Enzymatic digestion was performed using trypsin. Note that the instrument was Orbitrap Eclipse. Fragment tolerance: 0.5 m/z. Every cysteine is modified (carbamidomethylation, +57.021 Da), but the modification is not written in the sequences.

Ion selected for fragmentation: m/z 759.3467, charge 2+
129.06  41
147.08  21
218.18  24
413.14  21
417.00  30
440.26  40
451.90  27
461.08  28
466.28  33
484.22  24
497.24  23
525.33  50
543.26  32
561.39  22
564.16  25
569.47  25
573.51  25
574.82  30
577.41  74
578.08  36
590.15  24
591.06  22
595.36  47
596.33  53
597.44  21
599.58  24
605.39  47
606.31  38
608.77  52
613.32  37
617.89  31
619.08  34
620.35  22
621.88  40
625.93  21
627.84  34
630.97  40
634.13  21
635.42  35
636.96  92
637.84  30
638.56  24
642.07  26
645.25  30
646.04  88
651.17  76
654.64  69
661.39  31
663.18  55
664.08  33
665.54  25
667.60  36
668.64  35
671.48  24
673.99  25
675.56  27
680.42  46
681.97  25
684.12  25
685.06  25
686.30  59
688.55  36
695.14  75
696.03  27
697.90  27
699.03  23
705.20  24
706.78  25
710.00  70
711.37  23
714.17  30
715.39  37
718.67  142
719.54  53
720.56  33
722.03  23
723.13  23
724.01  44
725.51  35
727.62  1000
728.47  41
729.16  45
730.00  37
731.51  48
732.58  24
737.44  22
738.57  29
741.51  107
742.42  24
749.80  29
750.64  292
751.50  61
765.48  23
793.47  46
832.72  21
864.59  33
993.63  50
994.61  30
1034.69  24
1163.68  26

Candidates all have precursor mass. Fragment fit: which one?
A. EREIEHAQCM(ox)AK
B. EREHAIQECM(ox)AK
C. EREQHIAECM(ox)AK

C. The b and y ions that match come to 10 for A, 12 for B and 15 for C.

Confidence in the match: high, 99%
Fragment assignments:
- p-H2O^2+, 750.64
- b8, 993.63
- b6, 793.47
- b5, 680.42
- b7, 864.59
- b8 isotope, 994.61
- y2, 218.18